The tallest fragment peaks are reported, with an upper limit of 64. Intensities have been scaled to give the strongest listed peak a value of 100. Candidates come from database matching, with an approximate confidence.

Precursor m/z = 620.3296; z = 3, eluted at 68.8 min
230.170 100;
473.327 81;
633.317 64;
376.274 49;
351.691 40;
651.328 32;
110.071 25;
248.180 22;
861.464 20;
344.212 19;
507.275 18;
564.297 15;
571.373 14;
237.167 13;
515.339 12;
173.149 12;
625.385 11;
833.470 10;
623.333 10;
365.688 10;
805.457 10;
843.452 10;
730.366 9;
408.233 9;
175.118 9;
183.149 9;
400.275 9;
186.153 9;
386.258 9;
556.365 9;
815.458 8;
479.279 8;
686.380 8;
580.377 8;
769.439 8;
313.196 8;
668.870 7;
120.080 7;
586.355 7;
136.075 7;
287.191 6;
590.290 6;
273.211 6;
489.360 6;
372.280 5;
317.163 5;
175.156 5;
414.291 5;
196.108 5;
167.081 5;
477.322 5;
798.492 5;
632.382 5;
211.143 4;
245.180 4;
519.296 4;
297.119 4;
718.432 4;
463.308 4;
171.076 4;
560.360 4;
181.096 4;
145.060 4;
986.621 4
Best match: [+229.1629]-NYGS[+79.9663]PLISGSTPK[+229.1629]
Confidence: 65%
Other contenders: [+229.1629]-NYGSPLIS[+79.9663]GSTPK[+229.1629] - 25%; [+229.1629]-NYGSPLISGST[+79.9663]PK[+229.1629] - 10%
Source protein: Mediator of RNA polymerase II transcription subunit 1 (MED1, Q15648); Taxon: Homo sapiens
Peak labels (best match): [(376.27, "y1"), (473.33, "y2"), (237.17, "y2²⁺"), (718.43, "y5"), (805.46, "y6"), (344.21, "b1"), (507.28, "b2"), (564.30, "b3"), (556.37, "y3-H2O"), (633.32, "b4-H3PO4"), (730.37, "b5-H3PO4"), (843.45, "b6-H3PO4"), (479.28, "a2"), (136.08, "immonium Y"), (230.17, "tag ion")]

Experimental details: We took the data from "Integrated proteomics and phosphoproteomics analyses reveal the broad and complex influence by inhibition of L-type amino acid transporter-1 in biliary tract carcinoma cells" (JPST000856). Organism of origin: Homo sapiens. Recorded for this sample: strain: HuCCT1; material: biliary tract cancer cells; extract: IMAC phosphopeptide enrichment. The proteins underwent trypsin digestion. Data acquired on Q Exactive.